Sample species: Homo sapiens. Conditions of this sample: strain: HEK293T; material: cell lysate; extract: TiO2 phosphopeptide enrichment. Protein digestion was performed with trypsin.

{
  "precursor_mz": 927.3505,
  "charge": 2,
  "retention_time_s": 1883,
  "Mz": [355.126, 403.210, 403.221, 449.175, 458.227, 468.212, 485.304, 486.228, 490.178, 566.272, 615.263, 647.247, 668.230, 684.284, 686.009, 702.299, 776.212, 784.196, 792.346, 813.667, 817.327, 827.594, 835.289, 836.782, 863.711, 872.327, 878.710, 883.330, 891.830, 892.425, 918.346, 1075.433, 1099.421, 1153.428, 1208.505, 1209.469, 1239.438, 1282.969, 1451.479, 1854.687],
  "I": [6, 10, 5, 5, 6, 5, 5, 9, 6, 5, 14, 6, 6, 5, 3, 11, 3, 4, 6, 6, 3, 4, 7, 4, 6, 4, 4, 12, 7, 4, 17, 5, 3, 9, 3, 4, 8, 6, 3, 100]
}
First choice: ALDGEES(+79.97)DFEDYPMR
Confidence: possible, 50%
Runners-up: ALDGEESDFEDY(+79.97)PMR [possible, 45%]
Organism: Homo sapiens
Neutral mass: 1852.686 Da
Fragment assignments (top candidate): 403.210 -> y3 +PMR, 566.272 -> y4 +Y, 1239.438 -> y9, 835.289 -> y13++, 891.830 -> y14++ +L, 486.228 -> b5, 615.263 -> b6 +E, 1451.479 -> b12, 792.346 -> y6-H2O, 883.330 -> y14-NH3++, 468.212 -> b5-H2O, 684.284 -> b7-H3PO4, 1075.433 -> b10-H3PO4, 458.227 -> a5, 918.346 -> precursor-H2O++